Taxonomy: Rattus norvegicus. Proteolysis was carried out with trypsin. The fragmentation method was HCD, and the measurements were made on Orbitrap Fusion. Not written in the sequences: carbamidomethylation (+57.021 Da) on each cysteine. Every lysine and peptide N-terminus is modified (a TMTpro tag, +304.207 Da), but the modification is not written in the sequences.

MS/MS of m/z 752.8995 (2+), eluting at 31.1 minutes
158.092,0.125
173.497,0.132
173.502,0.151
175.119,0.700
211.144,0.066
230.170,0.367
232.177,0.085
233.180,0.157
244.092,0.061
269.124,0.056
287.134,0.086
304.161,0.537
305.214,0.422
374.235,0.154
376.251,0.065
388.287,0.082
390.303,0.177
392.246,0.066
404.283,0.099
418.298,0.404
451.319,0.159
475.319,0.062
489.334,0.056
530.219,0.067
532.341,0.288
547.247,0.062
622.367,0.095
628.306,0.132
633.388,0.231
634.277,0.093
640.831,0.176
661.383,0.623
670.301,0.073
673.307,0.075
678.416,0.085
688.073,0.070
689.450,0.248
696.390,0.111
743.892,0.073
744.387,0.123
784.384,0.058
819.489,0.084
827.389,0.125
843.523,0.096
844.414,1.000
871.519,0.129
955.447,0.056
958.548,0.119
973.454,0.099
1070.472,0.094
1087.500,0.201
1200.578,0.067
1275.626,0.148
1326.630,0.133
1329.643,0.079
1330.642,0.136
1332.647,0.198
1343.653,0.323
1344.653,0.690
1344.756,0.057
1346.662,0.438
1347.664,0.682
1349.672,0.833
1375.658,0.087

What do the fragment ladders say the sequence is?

Neutral mass 1503.784 Da (precursor m/z 752.8995, 2+).

Reading the y ions from the C-terminus, with water plus a proton (19.018) as the start:
y1 175.119: +156.101 = R
y2 304.161: +129.042 = E
y4 547.247: +243.086 = a gap consistent with D + Q, or E + N, or G + W
y5 634.277: +87.030 = S
y7 844.414: +210.137 = a gap consistent with L/I + P
y8 973.454: +129.040 = E
y9 1087.500: +114.046 = N
End of the y ladder to MH+: 417.29 = L/I with the terminal +304.21

The b ions, taken from the N-terminus, build up from a proton (1.007):
b1 418.298: +417.291 = L/I with the terminal +304.21
b2 532.341: +114.043 = N
b3 661.383: +129.042 = E
b5 871.519: +210.136 = a gap consistent with L/I + P
b6 958.548: +87.029 = S

So far the sequence reads LNE(210.136 Da)S(243.086 Da)ER, with masses in place of the unread parts. Read L as L or I.

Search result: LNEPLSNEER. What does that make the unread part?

210.136 = PL (calculated 210.137)
243.086 = NE (calculated 243.086)
Its calculated mass is 1503.785 Da, and the precursor gives 1503.784.

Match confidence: confident, 99%
Interpreted peaks: [(844.414, "y7"), (175.119, "y1"), (661.383, "b3"), (304.161, "y2"), (305.214, "cleaved tag"), (418.298, "b1"), (532.341, "b2"), (633.388, "a3"), (1087.500, "y9"), (390.303, "a1"), (871.519, "b5"), (158.092, "y1-NH3"), (827.389, "y7-NH3"), (744.387, "p-NH3^2"), (958.548, "b6"), (973.454, "y8"), (843.523, "a5"), (1070.472, "y9-NH3"), (634.277, "y5"), (287.134, "y2-NH3"), (743.892, "p-H2O^2"), (670.301, "int PLSNEE"), (530.219, "y4-NH3"), (211.144, "int PL"), (547.247, "y4"), (244.092, "int NE"), (955.447, "y8-H2O")]